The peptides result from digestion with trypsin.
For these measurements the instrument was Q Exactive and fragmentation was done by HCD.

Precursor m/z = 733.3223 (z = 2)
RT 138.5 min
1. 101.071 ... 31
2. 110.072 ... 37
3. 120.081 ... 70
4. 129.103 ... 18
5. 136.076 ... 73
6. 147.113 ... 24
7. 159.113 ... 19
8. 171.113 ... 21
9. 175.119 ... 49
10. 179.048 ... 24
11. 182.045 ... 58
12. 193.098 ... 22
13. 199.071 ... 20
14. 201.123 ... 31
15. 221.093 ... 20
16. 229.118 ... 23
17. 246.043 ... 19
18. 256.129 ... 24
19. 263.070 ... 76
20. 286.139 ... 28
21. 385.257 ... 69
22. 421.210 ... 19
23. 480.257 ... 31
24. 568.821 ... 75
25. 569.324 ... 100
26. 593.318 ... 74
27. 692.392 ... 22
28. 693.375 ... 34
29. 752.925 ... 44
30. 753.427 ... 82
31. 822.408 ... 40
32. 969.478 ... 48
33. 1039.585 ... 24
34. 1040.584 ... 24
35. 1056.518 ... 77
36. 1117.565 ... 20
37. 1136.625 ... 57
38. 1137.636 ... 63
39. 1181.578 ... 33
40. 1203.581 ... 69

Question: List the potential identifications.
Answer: DM[+15.9949]FSFENVGFTR - 99%

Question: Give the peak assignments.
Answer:
175.12  y_1
480.26  y_4
693.38  y_6
822.41  y_7
969.48  y_8
1056.52  y_9
1203.58  y_10
263.07  b_2
199.07  b_2-CH4SO
120.08  imm F